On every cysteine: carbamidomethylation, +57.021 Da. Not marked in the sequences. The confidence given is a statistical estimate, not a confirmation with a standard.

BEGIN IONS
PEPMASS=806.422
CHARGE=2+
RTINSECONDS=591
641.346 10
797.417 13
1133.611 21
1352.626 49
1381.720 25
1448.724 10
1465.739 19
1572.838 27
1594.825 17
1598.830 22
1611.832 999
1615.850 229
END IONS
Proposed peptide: MVTFHTNHGDIVIK [90%]
PTMs: none | Molecular formula: C72H114N20O20S | Calculated mass: 1610.8239 Da | Share of listed intensity explained: 79% | Bonds covered: 4 of 13 | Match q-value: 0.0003 | Source protein: Peptidyl-prolyl cis-trans isomerase B (ppiB, P23869) | Location: 1-14 | Protein's organism: Escherichia coli
Fragment matches:
- 1133.611: y_10
- 1381.720: y_12
- 1352.626: b_12
- 1465.739: b_13
- 1448.724: b_13-17
- 797.417: precursor-18(2+)
- 1611.832: precursor

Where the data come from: Species of origin: Escherichia coli. Experimental condition: material: affinity-purified GFP-mCherry reporter protein; extract: trypsin and chymotrypsin digest. Proteolysis was carried out with trypsin. MS instrument: timsTOF Pro.